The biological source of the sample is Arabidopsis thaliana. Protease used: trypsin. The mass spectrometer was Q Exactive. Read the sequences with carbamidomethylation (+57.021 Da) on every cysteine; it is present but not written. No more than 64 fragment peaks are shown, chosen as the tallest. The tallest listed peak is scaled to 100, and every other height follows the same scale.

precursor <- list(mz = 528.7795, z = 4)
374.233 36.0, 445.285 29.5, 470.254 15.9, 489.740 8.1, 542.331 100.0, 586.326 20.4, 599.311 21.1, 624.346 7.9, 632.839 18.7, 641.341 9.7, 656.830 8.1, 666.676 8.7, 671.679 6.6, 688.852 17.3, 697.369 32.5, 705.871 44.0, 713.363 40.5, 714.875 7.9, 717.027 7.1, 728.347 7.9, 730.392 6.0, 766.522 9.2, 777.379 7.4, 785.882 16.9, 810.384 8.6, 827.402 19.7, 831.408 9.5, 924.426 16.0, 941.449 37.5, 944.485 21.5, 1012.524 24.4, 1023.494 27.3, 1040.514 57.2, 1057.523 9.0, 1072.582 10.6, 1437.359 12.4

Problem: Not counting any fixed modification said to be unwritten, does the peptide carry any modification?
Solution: No modification to report.

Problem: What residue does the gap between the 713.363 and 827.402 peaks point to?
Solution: Here the gap is 114.039, a match for asparagine (N) with its residue mass of 114.043.

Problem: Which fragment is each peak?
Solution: y5 = 542.331; b9 = 1040.514; b12^2+ = 705.871; b6 = 713.363; b8 = 941.449; y3 = 374.233; b12-NH3^2+ = 697.369; y4 = 445.285; b9-NH3 = 1023.494; a9 = 1012.524; y8 = 944.485; b5 = 599.311; y10^2+ = 586.326; b7 = 827.402; b11-NH3^2+ = 632.839; b13^2+ = 785.882; b8-NH3 = 924.426; y9 = 1072.582; b11^2+ = 641.341; y7 = 831.408; b7-NH3 = 810.384; b13-NH3^2+ = 777.379; y17^3+ = 671.679

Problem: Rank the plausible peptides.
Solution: VVRDENNNVKLECPAINK
Confidence: 99%
Competing matches: -

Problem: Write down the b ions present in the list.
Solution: b5, b6, b7, b8, b9, b11, b12 and b13.